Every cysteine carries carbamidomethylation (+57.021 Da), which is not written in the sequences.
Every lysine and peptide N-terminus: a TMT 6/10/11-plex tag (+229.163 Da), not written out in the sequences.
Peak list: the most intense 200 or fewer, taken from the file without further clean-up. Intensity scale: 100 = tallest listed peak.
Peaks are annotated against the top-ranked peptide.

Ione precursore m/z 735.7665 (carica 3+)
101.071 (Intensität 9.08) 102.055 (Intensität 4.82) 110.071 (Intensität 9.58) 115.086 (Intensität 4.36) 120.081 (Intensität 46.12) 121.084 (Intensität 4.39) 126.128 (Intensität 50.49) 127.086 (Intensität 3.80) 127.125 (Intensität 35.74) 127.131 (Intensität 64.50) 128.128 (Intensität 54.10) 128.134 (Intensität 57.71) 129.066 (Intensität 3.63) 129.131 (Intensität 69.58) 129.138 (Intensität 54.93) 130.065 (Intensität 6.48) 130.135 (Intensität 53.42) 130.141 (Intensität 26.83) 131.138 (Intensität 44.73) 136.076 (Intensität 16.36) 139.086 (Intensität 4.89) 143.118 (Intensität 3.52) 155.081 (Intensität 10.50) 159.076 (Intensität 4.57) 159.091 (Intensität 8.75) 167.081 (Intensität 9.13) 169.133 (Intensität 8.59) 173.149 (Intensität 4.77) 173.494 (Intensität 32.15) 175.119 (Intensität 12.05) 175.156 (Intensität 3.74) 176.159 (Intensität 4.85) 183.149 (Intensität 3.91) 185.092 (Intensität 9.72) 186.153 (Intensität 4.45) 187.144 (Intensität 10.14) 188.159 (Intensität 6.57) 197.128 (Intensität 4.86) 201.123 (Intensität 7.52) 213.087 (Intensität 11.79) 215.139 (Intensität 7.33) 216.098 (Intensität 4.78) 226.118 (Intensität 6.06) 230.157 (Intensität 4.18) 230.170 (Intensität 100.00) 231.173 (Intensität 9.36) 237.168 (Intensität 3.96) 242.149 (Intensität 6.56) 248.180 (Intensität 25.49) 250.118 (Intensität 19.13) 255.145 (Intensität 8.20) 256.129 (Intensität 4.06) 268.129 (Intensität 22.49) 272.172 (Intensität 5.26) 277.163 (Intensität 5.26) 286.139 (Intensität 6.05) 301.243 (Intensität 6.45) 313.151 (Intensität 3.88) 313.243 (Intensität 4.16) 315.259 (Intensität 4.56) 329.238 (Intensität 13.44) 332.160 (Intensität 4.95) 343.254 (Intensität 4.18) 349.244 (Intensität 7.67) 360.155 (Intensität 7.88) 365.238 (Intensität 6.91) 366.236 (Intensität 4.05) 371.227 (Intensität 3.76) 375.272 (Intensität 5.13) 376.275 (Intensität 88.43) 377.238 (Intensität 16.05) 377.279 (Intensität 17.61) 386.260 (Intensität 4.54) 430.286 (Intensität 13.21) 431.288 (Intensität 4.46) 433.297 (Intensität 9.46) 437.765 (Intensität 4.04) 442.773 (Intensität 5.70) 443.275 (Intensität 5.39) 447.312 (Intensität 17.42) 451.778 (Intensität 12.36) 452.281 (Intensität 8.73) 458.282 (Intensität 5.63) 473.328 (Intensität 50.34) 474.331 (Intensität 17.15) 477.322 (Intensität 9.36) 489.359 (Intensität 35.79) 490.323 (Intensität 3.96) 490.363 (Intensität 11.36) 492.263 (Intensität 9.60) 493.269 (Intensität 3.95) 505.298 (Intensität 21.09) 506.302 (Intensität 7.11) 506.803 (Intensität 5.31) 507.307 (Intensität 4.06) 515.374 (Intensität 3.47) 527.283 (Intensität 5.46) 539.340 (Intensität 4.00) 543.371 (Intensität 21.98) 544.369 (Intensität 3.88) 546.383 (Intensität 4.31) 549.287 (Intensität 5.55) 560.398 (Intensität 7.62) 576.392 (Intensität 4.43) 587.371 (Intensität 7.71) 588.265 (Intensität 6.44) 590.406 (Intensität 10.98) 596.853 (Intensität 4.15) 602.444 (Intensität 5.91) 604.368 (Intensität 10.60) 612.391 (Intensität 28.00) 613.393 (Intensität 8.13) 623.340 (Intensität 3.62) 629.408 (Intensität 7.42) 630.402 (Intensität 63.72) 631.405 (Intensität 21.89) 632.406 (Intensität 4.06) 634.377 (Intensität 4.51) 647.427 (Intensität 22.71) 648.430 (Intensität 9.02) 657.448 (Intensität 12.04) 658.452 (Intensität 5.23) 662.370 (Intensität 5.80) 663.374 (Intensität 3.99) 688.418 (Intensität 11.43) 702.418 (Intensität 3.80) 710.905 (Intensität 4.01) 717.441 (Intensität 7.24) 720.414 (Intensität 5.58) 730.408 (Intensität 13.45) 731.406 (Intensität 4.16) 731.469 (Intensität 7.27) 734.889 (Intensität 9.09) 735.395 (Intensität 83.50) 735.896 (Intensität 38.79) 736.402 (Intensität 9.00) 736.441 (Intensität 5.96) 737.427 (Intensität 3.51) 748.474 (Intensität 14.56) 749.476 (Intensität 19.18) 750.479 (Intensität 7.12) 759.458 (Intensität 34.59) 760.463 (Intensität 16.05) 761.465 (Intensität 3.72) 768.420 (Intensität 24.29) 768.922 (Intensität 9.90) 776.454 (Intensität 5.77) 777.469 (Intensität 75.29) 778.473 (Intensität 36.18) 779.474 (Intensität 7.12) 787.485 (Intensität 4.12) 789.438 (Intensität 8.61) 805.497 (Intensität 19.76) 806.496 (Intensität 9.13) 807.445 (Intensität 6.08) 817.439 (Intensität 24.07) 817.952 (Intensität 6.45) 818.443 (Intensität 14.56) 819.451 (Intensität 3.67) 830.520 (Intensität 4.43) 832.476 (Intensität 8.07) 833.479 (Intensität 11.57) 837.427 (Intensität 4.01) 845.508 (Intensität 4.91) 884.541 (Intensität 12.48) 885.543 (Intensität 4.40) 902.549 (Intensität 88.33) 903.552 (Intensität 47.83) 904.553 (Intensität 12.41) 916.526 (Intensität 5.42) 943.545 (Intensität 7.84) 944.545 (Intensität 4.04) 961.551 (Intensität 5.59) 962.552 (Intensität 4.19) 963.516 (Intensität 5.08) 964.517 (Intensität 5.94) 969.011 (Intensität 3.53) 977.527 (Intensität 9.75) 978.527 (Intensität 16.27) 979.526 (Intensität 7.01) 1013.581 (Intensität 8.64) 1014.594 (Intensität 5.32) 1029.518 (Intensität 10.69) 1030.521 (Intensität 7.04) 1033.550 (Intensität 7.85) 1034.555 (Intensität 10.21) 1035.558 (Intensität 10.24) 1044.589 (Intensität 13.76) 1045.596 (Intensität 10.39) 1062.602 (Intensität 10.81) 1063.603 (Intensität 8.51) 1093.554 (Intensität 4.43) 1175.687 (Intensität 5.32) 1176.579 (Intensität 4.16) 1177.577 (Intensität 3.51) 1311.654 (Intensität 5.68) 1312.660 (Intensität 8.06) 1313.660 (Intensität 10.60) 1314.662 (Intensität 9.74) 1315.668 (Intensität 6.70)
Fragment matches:
376.275 → y1 +K
489.359 → y2 +L
590.406 → y3 +T
647.427 → y4 +G
748.474 → y5 +T
805.497 → y6 +G
902.549 → y7 +P
451.778 → y7^2
329.238 → b1 +V
430.286 → b2 +T
543.371 → b3 +L
630.402 → b4 +S
777.469 → b5 +F
961.551 → b7 +PS
1062.602 → b8 +T
1175.687 → b9 +L
787.485 → y6-H2O
884.541 → y7-H2O
442.773 → y7-H2O^2
1013.581 → y8-NH3
612.391 → b4-H2O
759.458 → b5-H2O
943.545 → b7-H2O
1044.589 → b8-H2O
301.243 → a1
515.374 → a3
749.476 → a5
127.086 → int PG-CO
155.081 → int PG
159.076 → int GT
167.081 → int PS-H2O
185.092 → int PS
187.144 → int TL-CO
197.128 → int TL-H2O
201.123 → int LS
215.139 → int TL
216.098 → int GTG
226.118 → int QP
242.149 → int LQ
256.129 → int PGT
268.129 → int PST-H2O
286.139 → int PST
313.151 → int PGTG
332.160 → int SFP
527.283 → int PSTLQ
101.071 → imm Q
120.081 → imm F
230.170 → whole tag
126.128 → reporter
127.125 → reporter
127.131 → reporter
128.128 → reporter
128.134 → reporter
129.131 → reporter
129.138 → reporter
130.135 → reporter
130.141 → reporter
131.138 → reporter
121.084 → imm F 13C
231.173 → whole tag 13C
377.279 → y1 13C
431.288 → b2 13C
443.275 → y7-H2O^2 13C
452.281 → y7^2 13C
490.363 → y2 13C
544.369 → b3 13C
613.393 → b4-H2O 13C
631.405 → b4 13C
632.406 → b4 13C2
648.430 → y4 13C
750.479 → a5 13C
760.463 → b5-H2O 13C
761.465 → b5-H2O 13C2
778.473 → b5 13C
779.474 → b5 13C2
806.496 → y6 13C
885.543 → y7-H2O 13C
903.552 → y7 13C
904.553 → y7 13C2
944.545 → b7-H2O 13C
962.552 → b7 13C
1045.596 → b8-H2O 13C
1063.603 → b8 13C
Proposed sequence: VTLSFPSTLQPGTGTLK
Confidence: 0.99
Elemental formula: C95[13C]8H171N21[15N]2O29; Calculated mass: 2204.2822 Da; Precursor error: -2.1 ppm; Bond coverage: 15 of 16; Residues the ladder does not order: P6-S7
Probable co-eluting peptide: FDGILGMAYPR (2+), giving y1 175.119, y2 272.172, b2 492.263, b3 549.287, b4 662.370, b6 832.476, b7 963.516, y9 977.527, b8 1034.555

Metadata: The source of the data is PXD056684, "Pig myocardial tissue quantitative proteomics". The sample under study is from Sus scrofa domesticus. Sample conditions: strain: Large White; material: myocardial tissue. Proteolytic enzyme: trypsin. Spectra were recorded on Orbitrap Fusion using HCD fragmentation.